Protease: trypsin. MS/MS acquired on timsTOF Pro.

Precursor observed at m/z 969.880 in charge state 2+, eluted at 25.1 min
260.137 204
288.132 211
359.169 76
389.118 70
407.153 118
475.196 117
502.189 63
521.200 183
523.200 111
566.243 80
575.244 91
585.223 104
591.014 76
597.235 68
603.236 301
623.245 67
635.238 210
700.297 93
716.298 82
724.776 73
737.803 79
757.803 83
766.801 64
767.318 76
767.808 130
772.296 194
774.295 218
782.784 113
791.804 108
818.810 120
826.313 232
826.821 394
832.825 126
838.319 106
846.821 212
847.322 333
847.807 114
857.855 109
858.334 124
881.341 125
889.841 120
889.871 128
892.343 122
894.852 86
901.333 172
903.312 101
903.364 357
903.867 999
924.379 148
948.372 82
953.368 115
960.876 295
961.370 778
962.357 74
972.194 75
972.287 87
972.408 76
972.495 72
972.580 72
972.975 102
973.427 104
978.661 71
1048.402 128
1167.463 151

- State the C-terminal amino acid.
  It is aspartate (D).

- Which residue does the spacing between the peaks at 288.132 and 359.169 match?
  For a gap of 71.037, the match is alanine (A), with residue mass 71.037.

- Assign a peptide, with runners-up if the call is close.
  TWADEC[Carbamidomethyl]KFEHNNC[Carbamidomethyl]LD (0.99)

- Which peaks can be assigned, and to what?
  - y3 +C[Carbamidomethyl]LD, 407.153
- y4 +N, 521.200
- y5 +N, 635.238
- y6 +H, 772.296
- y7 +E, 901.333
- y8 +F, 1048.402
- y13^2, 826.313
- b2 +TW, 288.132
- b3 +A, 359.169
- b5 +DE, 603.236
- b9, 1167.463
- b12^2 +HNN, 766.801
- b13^2 +C[Carbamidomethyl], 846.821
- b14^2 +L, 903.364
- y11-NH3^2, 724.776
- b5-H2O, 585.223
- b12-H2O^2, 757.803
- b13-NH3^2, 838.319
- b14-NH3^2, 894.852
- a2, 260.137
- a5, 575.244
- p-H2O^2, 960.876
- p-NH3^2, 961.370
- int. NNC[Carbamidomethyl], 389.118
- int. WADE, 502.189
- y13^2+i, 826.821
- b13^2+i, 847.322

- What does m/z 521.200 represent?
  m/z 521.200 is labelled y4, which refers to the last 4 residues (NCLD), charge 1+.

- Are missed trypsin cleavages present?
  Missed sites: 1, after K7.